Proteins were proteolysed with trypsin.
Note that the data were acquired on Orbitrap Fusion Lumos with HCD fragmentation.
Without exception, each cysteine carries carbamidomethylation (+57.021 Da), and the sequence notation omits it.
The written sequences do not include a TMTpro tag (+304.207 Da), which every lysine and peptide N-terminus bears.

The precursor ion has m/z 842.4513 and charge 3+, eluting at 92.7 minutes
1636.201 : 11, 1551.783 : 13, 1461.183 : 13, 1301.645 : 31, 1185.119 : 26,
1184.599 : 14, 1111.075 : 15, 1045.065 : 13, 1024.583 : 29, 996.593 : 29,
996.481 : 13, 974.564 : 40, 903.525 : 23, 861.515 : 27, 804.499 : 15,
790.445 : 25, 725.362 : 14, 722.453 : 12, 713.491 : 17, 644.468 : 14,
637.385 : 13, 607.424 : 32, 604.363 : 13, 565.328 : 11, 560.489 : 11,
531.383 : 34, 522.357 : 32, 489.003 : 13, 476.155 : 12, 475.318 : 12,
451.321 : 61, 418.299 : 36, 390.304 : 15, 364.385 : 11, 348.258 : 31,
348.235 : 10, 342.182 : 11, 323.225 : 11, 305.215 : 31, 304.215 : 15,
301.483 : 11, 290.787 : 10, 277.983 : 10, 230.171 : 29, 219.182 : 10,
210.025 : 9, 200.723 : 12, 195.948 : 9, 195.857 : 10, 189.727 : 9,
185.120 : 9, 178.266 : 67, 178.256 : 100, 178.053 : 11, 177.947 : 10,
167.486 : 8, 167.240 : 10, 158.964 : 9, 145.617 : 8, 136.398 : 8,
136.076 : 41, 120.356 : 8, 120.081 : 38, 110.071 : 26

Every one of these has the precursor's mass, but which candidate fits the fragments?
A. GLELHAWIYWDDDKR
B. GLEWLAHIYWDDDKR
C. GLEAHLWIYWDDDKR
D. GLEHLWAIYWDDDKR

Answer: B
Series b and y, matched ions: 6 for A, 10 for B, 6 for C and 6 for D.

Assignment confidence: 0.95
Marked peaks: 110.071 imm H | 136.076 imm Y | 304.215 y2++ | 305.215 tag ion | 475.318 b2 | 604.363 b3 | 607.424 y2 | 722.453 y3 | 790.445 b4 | 903.525 b5 | 974.564 b6 | 1301.645 y7 | 1551.783 y9